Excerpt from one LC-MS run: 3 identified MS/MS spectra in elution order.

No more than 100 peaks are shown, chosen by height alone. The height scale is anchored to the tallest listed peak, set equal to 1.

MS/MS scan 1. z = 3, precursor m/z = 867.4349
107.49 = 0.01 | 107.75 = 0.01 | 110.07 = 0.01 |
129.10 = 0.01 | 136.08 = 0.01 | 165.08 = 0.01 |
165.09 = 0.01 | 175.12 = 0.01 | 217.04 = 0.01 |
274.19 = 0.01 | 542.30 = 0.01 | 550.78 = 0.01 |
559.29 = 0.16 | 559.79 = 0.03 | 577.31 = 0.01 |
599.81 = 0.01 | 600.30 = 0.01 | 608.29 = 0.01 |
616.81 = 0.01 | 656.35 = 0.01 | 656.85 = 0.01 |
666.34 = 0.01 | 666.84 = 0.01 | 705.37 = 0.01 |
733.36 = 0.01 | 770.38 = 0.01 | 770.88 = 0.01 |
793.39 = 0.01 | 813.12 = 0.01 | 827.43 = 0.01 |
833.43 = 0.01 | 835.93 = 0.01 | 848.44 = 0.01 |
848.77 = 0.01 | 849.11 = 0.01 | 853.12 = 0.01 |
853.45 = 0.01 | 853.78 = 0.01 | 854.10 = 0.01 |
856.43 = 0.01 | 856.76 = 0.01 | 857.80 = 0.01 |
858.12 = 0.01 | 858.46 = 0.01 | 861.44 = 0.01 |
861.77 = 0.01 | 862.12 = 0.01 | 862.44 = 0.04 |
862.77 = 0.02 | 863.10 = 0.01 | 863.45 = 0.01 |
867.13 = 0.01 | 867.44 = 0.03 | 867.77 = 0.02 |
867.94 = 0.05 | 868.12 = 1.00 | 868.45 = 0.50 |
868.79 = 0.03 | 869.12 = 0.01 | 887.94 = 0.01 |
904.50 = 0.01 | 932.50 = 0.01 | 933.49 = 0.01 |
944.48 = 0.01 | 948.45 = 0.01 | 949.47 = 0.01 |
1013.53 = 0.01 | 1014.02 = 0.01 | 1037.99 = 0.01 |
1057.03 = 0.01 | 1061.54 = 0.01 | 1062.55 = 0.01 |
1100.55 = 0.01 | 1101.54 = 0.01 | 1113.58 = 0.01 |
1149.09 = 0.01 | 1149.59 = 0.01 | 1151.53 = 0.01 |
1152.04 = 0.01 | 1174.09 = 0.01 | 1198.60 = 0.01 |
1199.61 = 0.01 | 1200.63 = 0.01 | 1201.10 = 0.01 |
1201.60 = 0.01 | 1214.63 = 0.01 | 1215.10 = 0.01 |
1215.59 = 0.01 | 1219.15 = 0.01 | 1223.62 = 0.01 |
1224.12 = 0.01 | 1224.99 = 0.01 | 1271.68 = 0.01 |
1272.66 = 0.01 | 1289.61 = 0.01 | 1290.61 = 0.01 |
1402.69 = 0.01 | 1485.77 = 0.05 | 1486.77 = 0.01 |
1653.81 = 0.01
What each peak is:
y_1 175.12
y_2 274.19
y_6 733.36
y_7 861.44
y_8 948.45
y_9 1061.54
y_10 1198.60
y_10++ 599.81
y_11++ 656.35
y_15++ 887.94
y_16++ 944.48
y_20++ 1151.53
y_21++ 1201.10
b_12 1289.61
b_13 1402.69
b_14++ 770.38
p-NH3+++ 861.77
p+++ 867.44
immonium H 110.07
immonium Y 136.08
y_10++ isotope 600.30
y_11++ isotope 656.85
b_14++ isotope 770.88
y_9 isotope 1062.55
y_20++ isotope 1152.04
y_21++ isotope 1201.60
b_12 isotope 1290.61
Leading candidate: KAVNNGEIAYNDIHLSQMAQEVR - high, 90%
Molecular formula: C110H178N34O37S
Error: +0.6 ppm
Taxon: Akkermansia muciniphila
Probable co-eluting peptide: RVGGATYQVPLEVDPARSESLAMR, charge 3, m/z 868.12; its peaks: b_6 542.30, y_5 577.31, b_7 705.37, b_8 833.43, b_9 932.50, b_12 1271.68, b_14 1485.77

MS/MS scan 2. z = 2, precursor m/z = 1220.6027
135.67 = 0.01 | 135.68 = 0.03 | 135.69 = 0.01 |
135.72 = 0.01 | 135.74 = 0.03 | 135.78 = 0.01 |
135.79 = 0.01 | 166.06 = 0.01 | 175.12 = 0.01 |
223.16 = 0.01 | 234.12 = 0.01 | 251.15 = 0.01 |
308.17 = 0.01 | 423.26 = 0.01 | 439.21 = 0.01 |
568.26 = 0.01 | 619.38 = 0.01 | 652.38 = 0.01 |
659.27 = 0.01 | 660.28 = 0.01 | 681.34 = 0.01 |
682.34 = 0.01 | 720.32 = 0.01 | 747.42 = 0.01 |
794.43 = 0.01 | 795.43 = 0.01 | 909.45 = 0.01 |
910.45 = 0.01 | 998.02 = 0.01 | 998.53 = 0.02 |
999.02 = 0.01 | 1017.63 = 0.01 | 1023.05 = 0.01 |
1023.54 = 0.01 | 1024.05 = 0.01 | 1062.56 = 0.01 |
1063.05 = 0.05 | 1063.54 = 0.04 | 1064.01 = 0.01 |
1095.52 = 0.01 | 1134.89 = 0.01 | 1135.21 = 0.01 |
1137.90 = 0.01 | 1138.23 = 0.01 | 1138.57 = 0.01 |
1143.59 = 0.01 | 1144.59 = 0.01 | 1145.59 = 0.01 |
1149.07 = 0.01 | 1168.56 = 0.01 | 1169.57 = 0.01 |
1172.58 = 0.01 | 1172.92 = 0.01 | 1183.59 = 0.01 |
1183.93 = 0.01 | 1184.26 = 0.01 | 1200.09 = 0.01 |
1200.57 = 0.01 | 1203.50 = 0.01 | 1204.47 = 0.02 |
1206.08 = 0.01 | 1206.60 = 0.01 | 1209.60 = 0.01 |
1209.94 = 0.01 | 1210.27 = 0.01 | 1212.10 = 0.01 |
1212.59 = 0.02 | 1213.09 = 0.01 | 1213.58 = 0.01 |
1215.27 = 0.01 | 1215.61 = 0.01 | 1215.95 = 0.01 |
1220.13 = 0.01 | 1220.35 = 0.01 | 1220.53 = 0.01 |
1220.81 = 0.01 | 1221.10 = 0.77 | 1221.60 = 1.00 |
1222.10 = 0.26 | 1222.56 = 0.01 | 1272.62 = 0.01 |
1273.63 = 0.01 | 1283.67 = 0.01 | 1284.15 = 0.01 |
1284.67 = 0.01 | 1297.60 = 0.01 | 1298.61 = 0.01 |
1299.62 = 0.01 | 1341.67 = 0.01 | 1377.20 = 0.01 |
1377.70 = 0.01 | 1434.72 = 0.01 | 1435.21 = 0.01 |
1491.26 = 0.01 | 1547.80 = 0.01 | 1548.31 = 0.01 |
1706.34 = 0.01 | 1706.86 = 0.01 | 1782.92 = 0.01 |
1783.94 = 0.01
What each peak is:
y_1 175.12
y_7 747.42
y_11 1143.59
y_12 1272.62
y_19++ 998.02
y_20++ 1062.56
b_7 659.27
b_12 1168.56
b_13 1297.60
p-NH3++ 1212.10
b_7 isotope 660.28
y_11 isotope 1144.59
y_11 2nd isotope 1145.59
p-NH3++ isotope 1212.59
p-NH3++ 2nd isotope 1213.09
p-NH3++ 3rd isotope 1213.58
b_13 isotope 1298.61
b_13 2nd isotope 1299.62
Leading candidate: SGGDEGRPVALEEPGQNPVSAAFR - high, 90%
Molecular formula: C103H162N32O37
Error: +5.3 ppm
Taxon: Akkermansia muciniphila

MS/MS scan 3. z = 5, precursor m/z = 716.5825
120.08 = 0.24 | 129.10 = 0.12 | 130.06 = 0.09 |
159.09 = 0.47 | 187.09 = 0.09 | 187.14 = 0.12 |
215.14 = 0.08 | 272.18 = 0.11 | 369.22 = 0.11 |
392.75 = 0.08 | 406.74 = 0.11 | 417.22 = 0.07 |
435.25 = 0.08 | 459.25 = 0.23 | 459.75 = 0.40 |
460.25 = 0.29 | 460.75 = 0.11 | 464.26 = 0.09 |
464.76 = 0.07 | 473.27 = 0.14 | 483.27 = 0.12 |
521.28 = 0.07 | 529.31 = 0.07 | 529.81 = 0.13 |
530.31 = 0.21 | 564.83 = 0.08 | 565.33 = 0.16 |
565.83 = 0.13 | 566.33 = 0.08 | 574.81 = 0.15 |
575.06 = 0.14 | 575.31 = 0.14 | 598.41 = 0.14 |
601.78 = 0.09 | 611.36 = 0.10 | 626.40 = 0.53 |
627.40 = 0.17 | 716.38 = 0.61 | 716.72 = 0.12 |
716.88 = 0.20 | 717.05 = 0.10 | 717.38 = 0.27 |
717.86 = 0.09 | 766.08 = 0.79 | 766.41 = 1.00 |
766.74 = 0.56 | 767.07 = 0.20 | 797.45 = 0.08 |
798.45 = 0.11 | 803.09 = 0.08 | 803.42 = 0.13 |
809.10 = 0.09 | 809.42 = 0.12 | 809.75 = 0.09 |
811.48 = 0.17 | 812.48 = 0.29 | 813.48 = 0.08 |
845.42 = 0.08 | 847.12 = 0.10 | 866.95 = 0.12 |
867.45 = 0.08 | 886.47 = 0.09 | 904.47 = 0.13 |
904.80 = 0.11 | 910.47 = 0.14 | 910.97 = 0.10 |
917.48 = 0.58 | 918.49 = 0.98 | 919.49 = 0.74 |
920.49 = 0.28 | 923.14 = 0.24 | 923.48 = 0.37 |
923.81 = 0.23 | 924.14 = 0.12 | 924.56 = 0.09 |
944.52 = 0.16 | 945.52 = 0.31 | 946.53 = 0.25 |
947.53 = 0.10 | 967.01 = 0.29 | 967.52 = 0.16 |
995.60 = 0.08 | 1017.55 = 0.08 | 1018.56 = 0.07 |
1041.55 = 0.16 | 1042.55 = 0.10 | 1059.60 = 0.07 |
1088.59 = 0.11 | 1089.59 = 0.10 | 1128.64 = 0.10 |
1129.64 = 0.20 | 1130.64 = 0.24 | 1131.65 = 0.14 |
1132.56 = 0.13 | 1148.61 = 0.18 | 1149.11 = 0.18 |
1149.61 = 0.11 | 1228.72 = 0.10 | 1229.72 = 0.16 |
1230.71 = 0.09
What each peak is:
y_2 272.18
y_3 369.22
y_4 483.27
y_5 611.36
y_7 811.48
y_8 924.56
y_9 995.60
y_21++ 1148.61
y_21+++ 766.08
y_22+++ 809.10
y_26+++ 923.14
b_6 626.40
b_7 812.48
b_7++ 406.74
b_8++ 435.25
b_10 1041.55
b_10++ 521.28
b_2-NH3++ 120.08
a_6 598.41
immonium W 159.09
b_6 isotope 627.40
y_21+++ isotope 766.41
y_21+++ 2nd isotope 766.74
y_21+++ 3rd isotope 767.07
b_7 isotope 813.48
y_26+++ isotope 923.48
y_26+++ 2nd isotope 923.81
y_26+++ 3rd isotope 924.14
b_10 isotope 1042.55
y_21++ isotope 1149.11
y_21++ 2nd isotope 1149.61
Leading candidate: VRIGSLWGGDLEPGGWKFLDDADVALSLKNPPR - very high, 99%
Molecular formula: C163H252N44O47
Error: +2.2 ppm
Taxon: Akkermansia muciniphila
Probable co-eluting peptide: TRLPLDTFIAVPQEAFGLR, charge 3, m/z 715.40; its peaks: b_7 797.45, y_8 917.48, b_8 944.52, b_10 1128.64

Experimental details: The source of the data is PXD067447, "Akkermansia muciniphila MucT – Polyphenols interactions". Source organism: Akkermansia muciniphila ATCC BAA-835. The sample: strain: MucT (ATCC BAA-835); material: cells; medium: basal medium; treatment: vehicle control; time: 12 h. Digestion of the proteins employed trypsin. Instrument: Orbitrap Exploris 480 (fragmentation by HCD).